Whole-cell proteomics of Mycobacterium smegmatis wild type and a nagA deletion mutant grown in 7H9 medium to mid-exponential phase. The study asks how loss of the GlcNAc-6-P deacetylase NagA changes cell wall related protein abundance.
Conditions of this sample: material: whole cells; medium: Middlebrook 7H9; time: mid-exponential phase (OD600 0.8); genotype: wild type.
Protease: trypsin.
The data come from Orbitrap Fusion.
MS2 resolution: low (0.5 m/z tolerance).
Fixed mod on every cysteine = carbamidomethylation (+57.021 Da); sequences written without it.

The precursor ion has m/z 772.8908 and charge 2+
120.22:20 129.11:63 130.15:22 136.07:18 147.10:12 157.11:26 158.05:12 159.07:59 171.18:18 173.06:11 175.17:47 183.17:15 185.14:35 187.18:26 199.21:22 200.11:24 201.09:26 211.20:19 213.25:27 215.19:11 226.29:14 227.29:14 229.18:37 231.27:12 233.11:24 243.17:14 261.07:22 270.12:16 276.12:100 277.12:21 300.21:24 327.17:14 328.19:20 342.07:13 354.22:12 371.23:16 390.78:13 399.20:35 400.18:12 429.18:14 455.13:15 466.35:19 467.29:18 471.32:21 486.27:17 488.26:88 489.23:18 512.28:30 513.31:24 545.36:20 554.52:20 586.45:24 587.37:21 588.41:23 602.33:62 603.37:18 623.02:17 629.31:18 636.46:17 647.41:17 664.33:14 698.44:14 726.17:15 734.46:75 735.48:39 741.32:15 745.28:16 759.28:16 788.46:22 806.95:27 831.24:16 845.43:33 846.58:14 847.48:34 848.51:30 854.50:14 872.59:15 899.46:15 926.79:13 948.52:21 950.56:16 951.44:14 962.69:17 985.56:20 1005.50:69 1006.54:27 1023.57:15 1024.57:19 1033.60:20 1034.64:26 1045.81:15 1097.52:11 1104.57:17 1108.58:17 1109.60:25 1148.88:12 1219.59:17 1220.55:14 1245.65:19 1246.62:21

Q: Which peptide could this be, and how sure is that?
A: LADPDWLFVPDTR - secure

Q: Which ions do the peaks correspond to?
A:
| m/z | ion |
|---|---|
| 120.22 | immonium F |
| 157.11 | a2 or y1-H2O |
| 159.07 | immonium W |
| 175.17 | y1 |
| 185.14 | b2 |
| 276.12 | y2 |
| 300.21 | b3 |
| 488.26 | y4 |
| 489.23 | y4 M+1 |
| 512.28 | b5 |
| 587.37 | y5 |
| 734.46 | y6 |
| 735.48 | y6 M+1 |
| 847.48 | y7 |
| 1033.60 | y8 |
| 1245.65 | y10 |